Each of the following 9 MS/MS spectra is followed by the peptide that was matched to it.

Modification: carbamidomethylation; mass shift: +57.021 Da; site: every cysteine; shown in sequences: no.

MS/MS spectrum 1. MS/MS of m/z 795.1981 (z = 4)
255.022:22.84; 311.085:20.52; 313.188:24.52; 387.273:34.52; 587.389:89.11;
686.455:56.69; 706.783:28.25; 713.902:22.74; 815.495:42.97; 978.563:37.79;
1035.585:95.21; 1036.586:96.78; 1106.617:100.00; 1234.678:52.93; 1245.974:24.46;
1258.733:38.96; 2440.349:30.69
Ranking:
- KIAIFGATGQTGLTTLAQAVQAGYEVTVLVR via the M+1 peak (90%)
Protein match: Flavin reductase (NADPH) (BLVRB, P30043); Position in protein: 5-35; Residues the ladder does not order: K1-L13, T14-V20, T27-V28, L29-R31
Assigned peaks:
255.022:22.84 (unassigned); 311.085:20.52 (unassigned); 313.188:24.52 (LAQ internal); 387.273:34.52 (y3); 587.389:89.11 (y5);
686.455:56.69 (y6); 706.783:28.25 (unassigned); 713.902:22.74 (unassigned); 815.495:42.97 (y7); 978.563:37.79 (y8);
1035.585:95.21 (y9); 1036.586:96.78 (y20-NH3²⁺); 1106.617:100.00 (y10); 1234.678:52.93 (y11); 1245.974:24.46 (unassigned);
1258.733:38.96 (b13); 2440.349:30.69 (unassigned)

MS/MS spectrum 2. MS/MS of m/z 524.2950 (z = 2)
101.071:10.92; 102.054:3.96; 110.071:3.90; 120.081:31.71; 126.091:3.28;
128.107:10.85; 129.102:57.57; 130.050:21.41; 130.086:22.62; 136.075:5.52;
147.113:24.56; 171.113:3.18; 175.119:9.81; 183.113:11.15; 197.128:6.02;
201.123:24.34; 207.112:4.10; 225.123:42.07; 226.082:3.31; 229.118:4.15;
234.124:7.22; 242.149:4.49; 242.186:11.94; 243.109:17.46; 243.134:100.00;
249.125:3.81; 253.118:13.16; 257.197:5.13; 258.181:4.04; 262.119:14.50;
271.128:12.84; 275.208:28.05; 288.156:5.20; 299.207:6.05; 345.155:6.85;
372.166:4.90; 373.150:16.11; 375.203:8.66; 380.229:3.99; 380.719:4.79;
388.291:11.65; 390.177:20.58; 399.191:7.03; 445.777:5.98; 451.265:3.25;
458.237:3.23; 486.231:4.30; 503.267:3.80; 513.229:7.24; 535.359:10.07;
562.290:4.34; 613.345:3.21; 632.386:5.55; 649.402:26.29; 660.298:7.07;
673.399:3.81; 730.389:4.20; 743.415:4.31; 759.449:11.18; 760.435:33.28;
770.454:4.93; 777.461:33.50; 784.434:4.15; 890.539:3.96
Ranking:
- [Acetyl]-DLQNFLKK (99%)
Protein match: Protein S100-A9 (S100A9, P06702); Position in protein: 44-51; Residues the ladder does not order: none
Assigned peaks:
101.071:10.92 (Q immonium); 102.054:3.96 (unassigned); 110.071:3.90 (unassigned); 120.081:31.71 (F immonium); 126.091:3.28 (unassigned);
128.107:10.85 (unassigned); 129.102:57.57 (y1-H2O); 130.050:21.41 (a1); 130.086:22.62 (y1-NH3); 136.075:5.52 (unassigned);
147.113:24.56 (y1); 171.113:3.18 (unassigned); 175.119:9.81 (unassigned); 183.113:11.15 (unassigned); 197.128:6.02 (unassigned);
201.123:24.34 (unassigned); 207.112:4.10 (unassigned); 225.123:42.07 (unassigned); 226.082:3.31 (unassigned); 229.118:4.15 (unassigned);
234.124:7.22 (NF-CO internal); 242.149:4.49 (LQ internal); 242.186:11.94 (LK internal); 243.109:17.46 (QN internal); 243.134:100.00 (a2);
249.125:3.81 (unassigned); 253.118:13.16 (b2-H2O); 257.197:5.13 (y2-H2O); 258.181:4.04 (y2-NH3); 262.119:14.50 (NF internal);
271.128:12.84 (b2); 275.208:28.05 (y2); 288.156:5.20 (unassigned); 299.207:6.05 (unassigned); 345.155:6.85 (unassigned);
372.166:4.90 (unassigned); 373.150:16.11 (unassigned); 375.203:8.66 (NFL internal); 380.229:3.99 (unassigned); 380.719:4.79 (y6-NH3²⁺);
388.291:11.65 (y3); 390.177:20.58 (QNF internal); 399.191:7.03 (b3); 445.777:5.98 (y7²⁺); 451.265:3.25 (unassigned);
458.237:3.23 (unassigned); 486.231:4.30 (unassigned); 503.267:3.80 (unassigned); 513.229:7.24 (b4); 535.359:10.07 (y4);
562.290:4.34 (unassigned); 613.345:3.21 (unassigned); 632.386:5.55 (unassigned); 649.402:26.29 (y5); 660.298:7.07 (b5);
673.399:3.81 (unassigned); 730.389:4.20 (unassigned); 743.415:4.31 (unassigned); 759.449:11.18 (unassigned); 760.435:33.28 (y6-NH3);
770.454:4.93 (unassigned); 777.461:33.50 (y6); 784.434:4.15 (unassigned); 890.539:3.96 (y7)

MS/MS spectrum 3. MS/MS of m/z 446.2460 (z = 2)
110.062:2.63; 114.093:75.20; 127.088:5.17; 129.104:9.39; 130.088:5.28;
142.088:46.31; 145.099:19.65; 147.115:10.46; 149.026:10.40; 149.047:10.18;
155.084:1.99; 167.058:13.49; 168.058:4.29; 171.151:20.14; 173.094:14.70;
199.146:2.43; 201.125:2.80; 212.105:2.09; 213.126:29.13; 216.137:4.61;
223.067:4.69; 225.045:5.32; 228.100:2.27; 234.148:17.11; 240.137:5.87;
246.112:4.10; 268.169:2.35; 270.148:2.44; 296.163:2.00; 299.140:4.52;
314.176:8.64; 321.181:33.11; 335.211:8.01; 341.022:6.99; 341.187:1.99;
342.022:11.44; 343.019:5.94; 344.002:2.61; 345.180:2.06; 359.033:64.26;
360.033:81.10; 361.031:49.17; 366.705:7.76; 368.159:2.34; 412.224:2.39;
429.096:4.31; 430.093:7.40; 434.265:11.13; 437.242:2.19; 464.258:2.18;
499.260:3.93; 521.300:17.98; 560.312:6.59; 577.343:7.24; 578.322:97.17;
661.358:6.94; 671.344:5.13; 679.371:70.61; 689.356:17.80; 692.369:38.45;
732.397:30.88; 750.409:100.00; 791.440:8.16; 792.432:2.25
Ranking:
- [Acetyl]-VATGSLSSK (99%)
Protein match: DNA damage-inducible transcript 4-like protein (DDIT4L, Q96D03); Position in protein: 2-10; Residues the ladder does not order: none
Assigned peaks:
110.062:2.63 (unassigned); 114.093:75.20 (a1); 127.088:5.17 (unassigned); 129.104:9.39 (y1-H2O); 130.088:5.28 (y1-NH3);
142.088:46.31 (b1); 145.099:19.65 (AT-CO internal); 147.115:10.46 (y1); 149.026:10.40 (unassigned); 149.047:10.18 (unassigned);
155.084:1.99 (AT-H2O internal); 167.058:13.49 (unassigned); 168.058:4.29 (unassigned); 171.151:20.14 (unassigned); 173.094:14.70 (AT internal);
199.146:2.43 (unassigned); 201.125:2.80 (SL internal); 212.105:2.09 (unassigned); 213.126:29.13 (b2); 216.137:4.61 (y2-H2O);
223.067:4.69 (unassigned); 225.045:5.32 (unassigned); 228.100:2.27 (TGS-H2O internal); 234.148:17.11 (y2); 240.137:5.87 (unassigned);
246.112:4.10 (TGS internal); 268.169:2.35 (unassigned); 270.148:2.44 (unassigned); 296.163:2.00 (b3-H2O); 299.140:4.52 (unassigned);
314.176:8.64 (b3); 321.181:33.11 (y3); 335.211:8.01 (unassigned); 341.022:6.99 (unassigned); 341.187:1.99 (unassigned);
342.022:11.44 (unassigned); 343.019:5.94 (unassigned); 344.002:2.61 (unassigned); 345.180:2.06 (GSLS internal); 359.033:64.26 (unassigned);
360.033:81.10 (unassigned); 361.031:49.17 (unassigned); 366.705:7.76 (y8-H2O²⁺); 368.159:2.34 (unassigned); 412.224:2.39 (unassigned);
429.096:4.31 (unassigned); 430.093:7.40 (unassigned); 434.265:11.13 (y4); 437.242:2.19 (p-H2O²⁺); 464.258:2.18 (unassigned);
499.260:3.93 (unassigned); 521.300:17.98 (y5); 560.312:6.59 (y6-H2O); 577.343:7.24 (unassigned); 578.322:97.17 (y6);
661.358:6.94 (y7-H2O); 671.344:5.13 (unassigned); 679.371:70.61 (y7); 689.356:17.80 (unassigned); 692.369:38.45 (unassigned);
732.397:30.88 (y8-H2O); 750.409:100.00 (y8); 791.440:8.16 (unassigned); 792.432:2.25 (unassigned)

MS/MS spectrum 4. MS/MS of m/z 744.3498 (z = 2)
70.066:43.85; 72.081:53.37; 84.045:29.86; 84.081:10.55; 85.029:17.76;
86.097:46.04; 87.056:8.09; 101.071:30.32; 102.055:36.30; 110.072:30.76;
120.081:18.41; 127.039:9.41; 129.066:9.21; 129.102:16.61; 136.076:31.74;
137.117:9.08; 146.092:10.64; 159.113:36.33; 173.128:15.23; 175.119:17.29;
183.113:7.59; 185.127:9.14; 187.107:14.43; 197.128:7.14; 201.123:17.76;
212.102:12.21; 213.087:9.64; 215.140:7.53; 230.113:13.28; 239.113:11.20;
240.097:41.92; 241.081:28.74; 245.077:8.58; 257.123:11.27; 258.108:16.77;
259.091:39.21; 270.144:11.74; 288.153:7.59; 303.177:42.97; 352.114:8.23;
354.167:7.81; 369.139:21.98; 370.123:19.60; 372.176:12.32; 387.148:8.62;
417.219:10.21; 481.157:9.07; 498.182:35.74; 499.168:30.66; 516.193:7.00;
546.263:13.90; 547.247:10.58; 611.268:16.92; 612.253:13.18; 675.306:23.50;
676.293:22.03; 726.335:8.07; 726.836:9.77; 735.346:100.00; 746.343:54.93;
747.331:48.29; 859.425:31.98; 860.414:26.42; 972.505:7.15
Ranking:
- QQ[Deamidated]EELLAEENQR (95%)
Protein match: Plectin (PLEC, Q15149); Position in protein: 2719-2730; Residues the ladder does not order: Q1-Q2
Assigned peaks:
70.066:43.85 (unassigned); 72.081:53.37 (unassigned); 84.045:29.86 (E-H2O immonium); 84.081:10.55 (unassigned); 85.029:17.76 (unassigned);
86.097:46.04 (L/I immonium); 87.056:8.09 (N immonium); 101.071:30.32 (a1); 102.055:36.30 (E immonium); 110.072:30.76 (unassigned);
120.081:18.41 (unassigned); 127.039:9.41 (unassigned); 129.066:9.21 (unassigned); 129.102:16.61 (unassigned); 136.076:31.74 (unassigned);
137.117:9.08 (unassigned); 146.092:10.64 (unassigned); 159.113:36.33 (unassigned); 173.128:15.23 (unassigned); 175.119:17.29 (y1);
183.113:7.59 (unassigned); 185.127:9.14 (LA internal); 187.107:14.43 (unassigned); 197.128:7.14 (unassigned); 201.123:17.76 (unassigned);
212.102:12.21 (unassigned); 213.087:9.64 (unassigned); 215.140:7.53 (unassigned); 230.113:13.28 (a2); 239.113:11.20 (unassigned);
240.097:41.92 (b2-H2O); 241.081:28.74 (b2-NH3); 245.077:8.58 (unassigned); 257.123:11.27 (unassigned); 258.108:16.77 (b2);
259.091:39.21 (Q[Deamidated]E internal); 270.144:11.74 (unassigned); 288.153:7.59 (unassigned); 303.177:42.97 (y2); 352.114:8.23 (unassigned);
354.167:7.81 (EEL-H2O internal); 369.139:21.98 (b3-H2O); 370.123:19.60 (b3-NH3); 372.176:12.32 (EEL internal); 387.148:8.62 (b3);
417.219:10.21 (y3); 481.157:9.07 (unassigned); 498.182:35.74 (b4-H2O); 499.168:30.66 (b4-NH3); 516.193:7.00 (b4);
546.263:13.90 (y4); 547.247:10.58 (unassigned); 611.268:16.92 (b5-H2O); 612.253:13.18 (b5-NH3); 675.306:23.50 (y5);
676.293:22.03 (unassigned); 726.335:8.07 (unassigned); 726.836:9.77 (unassigned); 735.346:100.00 (p-H2O²⁺); 746.343:54.93 (y6);
747.331:48.29 (unassigned); 859.425:31.98 (y7); 860.414:26.42 (unassigned); 972.505:7.15 (y8)

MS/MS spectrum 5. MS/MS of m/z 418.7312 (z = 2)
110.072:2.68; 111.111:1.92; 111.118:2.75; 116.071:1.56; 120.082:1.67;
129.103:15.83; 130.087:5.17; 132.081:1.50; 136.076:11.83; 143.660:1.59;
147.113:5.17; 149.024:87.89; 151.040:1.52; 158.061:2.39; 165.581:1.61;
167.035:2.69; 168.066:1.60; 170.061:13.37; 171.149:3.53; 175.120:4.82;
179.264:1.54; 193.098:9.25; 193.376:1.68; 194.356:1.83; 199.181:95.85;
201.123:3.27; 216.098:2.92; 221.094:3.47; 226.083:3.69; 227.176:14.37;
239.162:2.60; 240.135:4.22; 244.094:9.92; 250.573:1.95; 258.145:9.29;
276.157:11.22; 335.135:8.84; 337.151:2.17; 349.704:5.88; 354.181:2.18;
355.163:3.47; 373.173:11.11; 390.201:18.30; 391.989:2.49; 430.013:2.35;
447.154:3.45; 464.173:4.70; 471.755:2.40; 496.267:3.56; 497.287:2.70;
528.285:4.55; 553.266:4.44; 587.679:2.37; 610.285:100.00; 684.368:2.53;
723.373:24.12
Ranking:
- LLGYNEK (99%)
Protein match: Nuclear factor of activated T-cells, cytoplasmic 3 (NFATC3, Q12968); Position in protein: 468-474; Residues the ladder does not order: none
Assigned peaks:
110.072:2.68 (unassigned); 111.111:1.92 (unassigned); 111.118:2.75 (unassigned); 116.071:1.56 (unassigned); 120.082:1.67 (unassigned);
129.103:15.83 (y1-H2O); 130.087:5.17 (y1-NH3); 132.081:1.50 (unassigned); 136.076:11.83 (Y immonium); 143.660:1.59 (unassigned);
147.113:5.17 (y1); 149.024:87.89 (unassigned); 151.040:1.52 (unassigned); 158.061:2.39 (unassigned); 165.581:1.61 (unassigned);
167.035:2.69 (unassigned); 168.066:1.60 (unassigned); 170.061:13.37 (unassigned); 171.149:3.53 (unassigned); 175.120:4.82 (unassigned);
179.264:1.54 (unassigned); 193.098:9.25 (GY-CO internal); 193.376:1.68 (unassigned); 194.356:1.83 (unassigned); 199.181:95.85 (a2);
201.123:3.27 (unassigned); 216.098:2.92 (NE-CO internal); 221.094:3.47 (GY internal); 226.083:3.69 (NE-H2O internal); 227.176:14.37 (b2);
239.162:2.60 (unassigned); 240.135:4.22 (unassigned); 244.094:9.92 (NE internal); 250.573:1.95 (unassigned); 258.145:9.29 (y2-H2O);
276.157:11.22 (y2); 335.135:8.84 (GYN internal); 337.151:2.17 (unassigned); 349.704:5.88 (unassigned); 354.181:2.18 (unassigned);
355.163:3.47 (unassigned); 373.173:11.11 (y3-NH3); 390.201:18.30 (y3); 391.989:2.49 (unassigned); 430.013:2.35 (unassigned);
447.154:3.45 (unassigned); 464.173:4.70 (unassigned); 471.755:2.40 (unassigned); 496.267:3.56 (unassigned); 497.287:2.70 (unassigned);
528.285:4.55 (unassigned); 553.266:4.44 (y4); 587.679:2.37 (unassigned); 610.285:100.00 (y5); 684.368:2.53 (unassigned);
723.373:24.12 (y6)

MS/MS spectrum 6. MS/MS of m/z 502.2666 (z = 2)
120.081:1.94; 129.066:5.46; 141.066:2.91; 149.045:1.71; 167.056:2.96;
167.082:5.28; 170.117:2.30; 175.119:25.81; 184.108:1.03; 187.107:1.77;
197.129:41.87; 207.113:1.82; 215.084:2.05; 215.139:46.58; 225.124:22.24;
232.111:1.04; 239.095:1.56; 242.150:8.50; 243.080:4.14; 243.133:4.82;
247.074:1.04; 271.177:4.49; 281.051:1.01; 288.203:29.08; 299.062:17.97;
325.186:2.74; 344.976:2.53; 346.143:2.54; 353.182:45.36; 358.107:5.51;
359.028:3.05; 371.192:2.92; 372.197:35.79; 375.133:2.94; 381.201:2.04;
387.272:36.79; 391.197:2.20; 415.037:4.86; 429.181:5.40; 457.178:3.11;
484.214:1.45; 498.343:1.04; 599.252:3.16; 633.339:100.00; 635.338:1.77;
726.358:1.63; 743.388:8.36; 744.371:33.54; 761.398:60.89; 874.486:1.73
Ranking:
- Q[Deamidated]LQMDVIR (99%)
Protein match: Twinfilin-1 (TWF1, Q12792); Position in protein: 286-293; Residues the ladder does not order: M4-D5
Assigned peaks:
120.081:1.94 (unassigned); 129.066:5.46 (unassigned); 141.066:2.91 (unassigned); 149.045:1.71 (unassigned); 167.056:2.96 (unassigned);
167.082:5.28 (unassigned); 170.117:2.30 (unassigned); 175.119:25.81 (y1); 184.108:1.03 (unassigned); 187.107:1.77 (unassigned);
197.129:41.87 (unassigned); 207.113:1.82 (unassigned); 215.084:2.05 (unassigned); 215.139:46.58 (a2); 225.124:22.24 (b2-H2O);
232.111:1.04 (unassigned); 239.095:1.56 (unassigned); 242.150:8.50 (LQ internal); 243.080:4.14 (unassigned); 243.133:4.82 (b2);
247.074:1.04 (MD internal); 271.177:4.49 (y2-NH3); 281.051:1.01 (unassigned); 288.203:29.08 (y2); 299.062:17.97 (unassigned);
325.186:2.74 (unassigned); 344.976:2.53 (unassigned); 346.143:2.54 (MDV internal); 353.182:45.36 (b3-H2O); 358.107:5.51 (unassigned);
359.028:3.05 (unassigned); 371.192:2.92 (b3); 372.197:35.79 (y6-H2O²⁺); 375.133:2.94 (QMD internal); 381.201:2.04 (y6²⁺);
387.272:36.79 (y3); 391.197:2.20 (unassigned); 415.037:4.86 (unassigned); 429.181:5.40 (unassigned); 457.178:3.11 (unassigned);
484.214:1.45 (unassigned); 498.343:1.04 (unassigned); 599.252:3.16 (b5-H2O); 633.339:100.00 (y5); 635.338:1.77 (unassigned);
726.358:1.63 (unassigned); 743.388:8.36 (y6-H2O); 744.371:33.54 (y6-NH3); 761.398:60.89 (y6); 874.486:1.73 (y7)

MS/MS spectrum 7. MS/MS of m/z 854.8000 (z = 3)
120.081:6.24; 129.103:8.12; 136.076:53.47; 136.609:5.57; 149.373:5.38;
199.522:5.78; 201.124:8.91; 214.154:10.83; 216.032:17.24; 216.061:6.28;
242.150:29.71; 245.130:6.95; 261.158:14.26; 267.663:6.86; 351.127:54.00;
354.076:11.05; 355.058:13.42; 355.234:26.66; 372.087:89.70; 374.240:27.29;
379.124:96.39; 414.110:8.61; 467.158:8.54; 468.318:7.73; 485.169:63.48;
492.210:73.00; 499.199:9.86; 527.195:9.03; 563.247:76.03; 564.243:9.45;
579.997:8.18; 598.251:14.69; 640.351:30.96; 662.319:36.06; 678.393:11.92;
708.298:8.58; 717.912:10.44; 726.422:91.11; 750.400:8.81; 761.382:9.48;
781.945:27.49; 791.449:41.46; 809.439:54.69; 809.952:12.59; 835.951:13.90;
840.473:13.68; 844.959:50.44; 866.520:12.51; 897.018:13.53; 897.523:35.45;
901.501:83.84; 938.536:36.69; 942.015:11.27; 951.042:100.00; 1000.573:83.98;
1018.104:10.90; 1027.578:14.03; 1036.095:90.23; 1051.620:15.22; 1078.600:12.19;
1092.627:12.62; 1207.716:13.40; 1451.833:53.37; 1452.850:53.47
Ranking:
- [Carbamyl]-GDYLAVVLATQGHTQVLIHQLSR (90%)
Protein match: Ribosome biogenesis protein BOP1 (BOP1, Q14137); Position in protein: 546-568; Residues the ladder does not order: G1-D2, T10-V16, H19-R23
Assigned peaks:
120.081:6.24 (unassigned); 129.103:8.12 (unassigned); 136.076:53.47 (Y immonium); 136.609:5.57 (unassigned); 149.373:5.38 (unassigned);
199.522:5.78 (unassigned); 201.124:8.91 (LS internal); 214.154:10.83 (QL-CO internal); 216.032:17.24 (unassigned); 216.061:6.28 (b2);
242.150:29.71 (QL internal); 245.130:6.95 (unassigned); 261.158:14.26 (unassigned); 267.663:6.86 (unassigned); 351.127:54.00 (a3);
354.076:11.05 (unassigned); 355.058:13.42 (unassigned); 355.234:26.66 (unassigned); 372.087:89.70 (unassigned); 374.240:27.29 (unassigned);
379.124:96.39 (b3); 414.110:8.61 (unassigned); 467.158:8.54 (unassigned); 468.318:7.73 (unassigned); 485.169:63.48 (unassigned);
492.210:73.00 (b4); 499.199:9.86 (unassigned); 527.195:9.03 (unassigned); 563.247:76.03 (b5); 564.243:9.45 (unassigned);
579.997:8.18 (unassigned); 598.251:14.69 (unassigned); 640.351:30.96 (y5); 662.319:36.06 (b6); 678.393:11.92 (unassigned);
708.298:8.58 (unassigned); 717.912:10.44 (unassigned); 726.422:91.11 (unassigned); 750.400:8.81 (y13-NH3²⁺); 761.382:9.48 (b7);
781.945:27.49 (unassigned); 791.449:41.46 (unassigned); 809.439:54.69 (y14²⁺); 809.952:12.59 (unassigned); 835.951:13.90 (y15-H2O²⁺);
840.473:13.68 (unassigned); 844.959:50.44 (y15²⁺); 866.520:12.51 (y7); 897.018:13.53 (unassigned); 897.523:35.45 (unassigned);
901.501:83.84 (y16²⁺); 938.536:36.69 (unassigned); 942.015:11.27 (unassigned); 951.042:100.00 (y17²⁺); 1000.573:83.98 (y18²⁺);
1018.104:10.90 (unassigned); 1027.578:14.03 (y19-NH3²⁺); 1036.095:90.23 (y19²⁺); 1051.620:15.22 (unassigned); 1078.600:12.19 (unassigned);
1092.627:12.62 (y20²⁺); 1207.716:13.40 (unassigned); 1451.833:53.37 (unassigned); 1452.850:53.47 (unassigned)

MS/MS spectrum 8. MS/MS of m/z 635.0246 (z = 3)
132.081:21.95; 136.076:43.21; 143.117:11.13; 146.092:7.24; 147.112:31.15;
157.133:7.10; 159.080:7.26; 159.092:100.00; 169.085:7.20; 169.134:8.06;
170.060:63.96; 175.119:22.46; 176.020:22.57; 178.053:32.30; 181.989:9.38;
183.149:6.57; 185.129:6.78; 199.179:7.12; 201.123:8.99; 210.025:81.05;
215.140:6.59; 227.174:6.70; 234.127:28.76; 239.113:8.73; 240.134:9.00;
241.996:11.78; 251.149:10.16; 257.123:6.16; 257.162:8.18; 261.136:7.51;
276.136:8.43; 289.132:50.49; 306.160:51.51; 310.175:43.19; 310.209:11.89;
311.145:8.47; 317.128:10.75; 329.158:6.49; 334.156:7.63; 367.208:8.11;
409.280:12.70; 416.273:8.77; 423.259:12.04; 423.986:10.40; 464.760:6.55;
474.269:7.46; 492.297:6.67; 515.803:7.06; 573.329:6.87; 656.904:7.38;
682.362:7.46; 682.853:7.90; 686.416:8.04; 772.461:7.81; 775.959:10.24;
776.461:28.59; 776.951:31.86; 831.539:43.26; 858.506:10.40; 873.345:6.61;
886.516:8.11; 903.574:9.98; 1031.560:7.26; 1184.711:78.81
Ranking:
- WFQQKPGQAPVLVIYK via the M+1 peak (85%)
Protein match: Immunoglobulin lambda variable 3-27 (IGLV3-27, P01718); Position in protein: 53-68; Residues the ladder does not order: P6-A9, P10-V13
Assigned peaks:
132.081:21.95 (unassigned); 136.076:43.21 (Y immonium); 143.117:11.13 (unassigned); 146.092:7.24 (unassigned); 147.112:31.15 (y1);
157.133:7.10 (unassigned); 159.080:7.26 (unassigned); 159.092:100.00 (W immonium); 169.085:7.20 (unassigned); 169.134:8.06 (unassigned);
170.060:63.96 (unassigned); 175.119:22.46 (unassigned); 176.020:22.57 (unassigned); 178.053:32.30 (unassigned); 181.989:9.38 (unassigned);
183.149:6.57 (unassigned); 185.129:6.78 (unassigned); 199.179:7.12 (unassigned); 201.123:8.99 (unassigned); 210.025:81.05 (unassigned);
215.140:6.59 (unassigned); 227.174:6.70 (unassigned); 234.127:28.76 (unassigned); 239.113:8.73 (unassigned); 240.134:9.00 (unassigned);
241.996:11.78 (unassigned); 251.149:10.16 (unassigned); 257.123:6.16 (unassigned); 257.162:8.18 (QK internal); 261.136:7.51 (unassigned);
276.136:8.43 (FQ internal); 289.132:50.49 (unassigned); 306.160:51.51 (a2); 310.175:43.19 (y2); 310.209:11.89 (unassigned);
311.145:8.47 (unassigned); 317.128:10.75 (unassigned); 329.158:6.49 (unassigned); 334.156:7.63 (b2); 367.208:8.11 (unassigned);
409.280:12.70 (PVLV internal); 416.273:8.77 (y7²⁺); 423.259:12.04 (y3); 423.986:10.40 (unassigned); 464.760:6.55 (unassigned);
474.269:7.46 (unassigned); 492.297:6.67 (unassigned); 515.803:7.06 (unassigned); 573.329:6.87 (unassigned); 656.904:7.38 (y12²⁺);
682.362:7.46 (b12-NH3²⁺); 682.853:7.90 (unassigned); 686.416:8.04 (unassigned); 772.461:7.81 (unassigned); 775.959:10.24 (unassigned);
776.461:28.59 (y14-NH3²⁺); 776.951:31.86 (unassigned); 831.539:43.26 (y7); 858.506:10.40 (y15²⁺); 873.345:6.61 (unassigned);
886.516:8.11 (unassigned); 903.574:9.98 (unassigned); 1031.560:7.26 (unassigned); 1184.711:78.81 (y11)

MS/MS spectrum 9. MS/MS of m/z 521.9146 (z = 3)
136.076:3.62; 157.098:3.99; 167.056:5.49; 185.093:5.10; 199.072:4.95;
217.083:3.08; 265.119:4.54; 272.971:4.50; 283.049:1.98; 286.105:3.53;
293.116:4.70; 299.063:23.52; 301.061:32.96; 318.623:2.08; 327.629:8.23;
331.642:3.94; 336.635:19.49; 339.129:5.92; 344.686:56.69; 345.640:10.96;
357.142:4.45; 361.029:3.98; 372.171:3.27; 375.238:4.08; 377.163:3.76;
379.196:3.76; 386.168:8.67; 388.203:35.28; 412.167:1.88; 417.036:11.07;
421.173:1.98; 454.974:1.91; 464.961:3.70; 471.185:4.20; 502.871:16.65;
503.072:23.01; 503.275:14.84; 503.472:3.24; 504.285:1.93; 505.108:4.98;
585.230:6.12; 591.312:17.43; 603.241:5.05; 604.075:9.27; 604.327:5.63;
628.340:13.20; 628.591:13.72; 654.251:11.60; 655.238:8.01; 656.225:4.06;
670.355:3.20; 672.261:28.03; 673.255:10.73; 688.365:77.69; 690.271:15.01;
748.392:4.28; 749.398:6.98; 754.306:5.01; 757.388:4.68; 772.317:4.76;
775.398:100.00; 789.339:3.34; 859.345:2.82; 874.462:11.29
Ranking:
- ESSANNSVSPSESLR (99%)
Protein match: Transducin-like enhancer protein 3 (TLE3, Q04726); Position in protein: 195-209; Residues the ladder does not order: E1-S2, S3-N6, S11-E12, S13-R15
Assigned peaks:
136.076:3.62 (unassigned); 157.098:3.99 (SP-CO internal); 167.056:5.49 (unassigned); 185.093:5.10 (SP internal); 199.072:4.95 (b2-H2O);
217.083:3.08 (b2); 265.119:4.54 (unassigned); 272.971:4.50 (unassigned); 283.049:1.98 (unassigned); 286.105:3.53 (b3-H2O);
293.116:4.70 (unassigned); 299.063:23.52 (unassigned); 301.061:32.96 (unassigned); 318.623:2.08 (unassigned); 327.629:8.23 (unassigned);
331.642:3.94 (unassigned); 336.635:19.49 (unassigned); 339.129:5.92 (unassigned); 344.686:56.69 (y6²⁺); 345.640:10.96 (unassigned);
357.142:4.45 (b4-H2O); 361.029:3.98 (unassigned); 372.171:3.27 (unassigned); 375.238:4.08 (y3); 377.163:3.76 (unassigned);
379.196:3.76 (y7-H2O²⁺); 386.168:8.67 (unassigned); 388.203:35.28 (y7²⁺); 412.167:1.88 (unassigned); 417.036:11.07 (unassigned);
421.173:1.98 (unassigned); 454.974:1.91 (unassigned); 464.961:3.70 (unassigned); 471.185:4.20 (b5-H2O); 502.871:16.65 (unassigned);
503.072:23.01 (unassigned); 503.275:14.84 (unassigned); 503.472:3.24 (unassigned); 504.285:1.93 (unassigned); 505.108:4.98 (unassigned);
585.230:6.12 (b6-H2O); 591.312:17.43 (y5); 603.241:5.05 (b6); 604.075:9.27 (unassigned); 604.327:5.63 (unassigned);
628.340:13.20 (unassigned); 628.591:13.72 (unassigned); 654.251:11.60 (unassigned); 655.238:8.01 (unassigned); 656.225:4.06 (unassigned);
670.355:3.20 (y6-H2O); 672.261:28.03 (b7-H2O); 673.255:10.73 (unassigned); 688.365:77.69 (y6); 690.271:15.01 (b7);
748.392:4.28 (unassigned); 749.398:6.98 (unassigned); 754.306:5.01 (unassigned); 757.388:4.68 (y7-H2O); 772.317:4.76 (b8-NH3);
775.398:100.00 (y7); 789.339:3.34 (b8); 859.345:2.82 (b9-NH3); 874.462:11.29 (y8)

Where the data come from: Source species: Homo sapiens. Cleavage enzyme: trypsin. Fragmentation used: HCD.